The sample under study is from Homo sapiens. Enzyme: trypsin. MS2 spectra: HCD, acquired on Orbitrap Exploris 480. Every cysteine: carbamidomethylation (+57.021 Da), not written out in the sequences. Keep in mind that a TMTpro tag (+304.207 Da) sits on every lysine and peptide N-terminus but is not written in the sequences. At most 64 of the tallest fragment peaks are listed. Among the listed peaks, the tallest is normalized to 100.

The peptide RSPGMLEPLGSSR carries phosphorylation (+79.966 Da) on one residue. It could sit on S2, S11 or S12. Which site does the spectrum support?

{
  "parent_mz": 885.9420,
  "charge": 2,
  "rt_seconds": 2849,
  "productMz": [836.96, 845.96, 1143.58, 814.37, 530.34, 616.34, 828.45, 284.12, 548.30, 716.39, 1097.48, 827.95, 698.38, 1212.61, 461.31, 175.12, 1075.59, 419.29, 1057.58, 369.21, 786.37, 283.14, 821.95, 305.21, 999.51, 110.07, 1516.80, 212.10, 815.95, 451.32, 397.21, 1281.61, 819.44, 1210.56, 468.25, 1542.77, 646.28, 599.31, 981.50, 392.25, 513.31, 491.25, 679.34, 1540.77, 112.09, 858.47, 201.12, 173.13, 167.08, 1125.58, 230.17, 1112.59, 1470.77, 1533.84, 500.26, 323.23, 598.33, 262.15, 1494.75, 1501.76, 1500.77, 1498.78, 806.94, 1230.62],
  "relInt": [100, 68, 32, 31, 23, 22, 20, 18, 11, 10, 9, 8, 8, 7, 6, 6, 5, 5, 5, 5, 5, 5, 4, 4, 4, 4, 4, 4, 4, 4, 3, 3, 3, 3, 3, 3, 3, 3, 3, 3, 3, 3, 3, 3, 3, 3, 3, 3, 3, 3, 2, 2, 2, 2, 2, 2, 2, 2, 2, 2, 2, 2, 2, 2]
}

RS[Phospho]PGMLEPLGSSR, modified at S2. It is S2, and not S11, that fits y6 at 616.34, y8 at 858.47 and y11 at 1143.58. The assignment to S2 agrees with y6 at 616.34, y8 at 858.47 and y11 at 1143.58, while the assignment to S12 does not.

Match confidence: 90%
Fragment ions: 175.12 -> y1; 262.15 -> y2; 616.34 -> y6; 858.47 -> y8; 1143.58 -> y11; 461.31 -> b1; 598.33 -> y6-H2O; 599.31 -> y6-NH3; 1125.58 -> y11-H2O; 1212.61 -> y12-H3PO4; 530.34 -> b2-H3PO4; 1057.58 -> b7-H3PO4; 836.96 -> prec-H3PO4 2+; 397.21 -> internal EPLG; 112.09 -> immonium R-NH3; 305.21 -> intact tag